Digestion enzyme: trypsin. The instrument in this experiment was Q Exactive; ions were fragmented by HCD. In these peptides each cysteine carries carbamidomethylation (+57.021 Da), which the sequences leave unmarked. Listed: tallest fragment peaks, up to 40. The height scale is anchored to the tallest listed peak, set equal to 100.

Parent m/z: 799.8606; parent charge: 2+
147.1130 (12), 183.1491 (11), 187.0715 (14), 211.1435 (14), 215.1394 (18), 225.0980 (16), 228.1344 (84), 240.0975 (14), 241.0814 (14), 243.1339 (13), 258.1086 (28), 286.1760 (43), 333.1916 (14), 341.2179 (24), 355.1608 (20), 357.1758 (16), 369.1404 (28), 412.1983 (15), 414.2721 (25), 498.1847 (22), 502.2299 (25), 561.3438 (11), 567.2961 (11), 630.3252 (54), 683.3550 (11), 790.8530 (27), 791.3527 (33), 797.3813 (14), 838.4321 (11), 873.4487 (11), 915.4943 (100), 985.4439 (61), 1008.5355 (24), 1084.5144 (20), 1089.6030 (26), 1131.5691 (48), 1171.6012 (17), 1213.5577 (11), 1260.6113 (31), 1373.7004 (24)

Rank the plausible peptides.
QEQEVGMTESFWK
How sure: 99%
Other possibilities: nothing close

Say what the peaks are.
147.1130 = y1+, 333.1916 = y2+, 567.2961 = y4+, 797.3813 = y6+, 985.4439 = y8+, 1084.5144 = y9+, 1213.5577 = y10+, 258.1086 = b2+, 240.0975 = b2-H2O+, 241.0814 = b2-NH3+, 369.1404 = b3-NH3+, 498.1847 = b4-NH3+, 790.8530 = p-H2O++, 791.3527 = p-NH3++, 357.1758 = int QEV

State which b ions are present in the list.
b2.

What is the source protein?
Basement membrane-specific heparan sulfate proteoglycan core protein (LAMA1, F1MEG3), residues 1286 to 1298.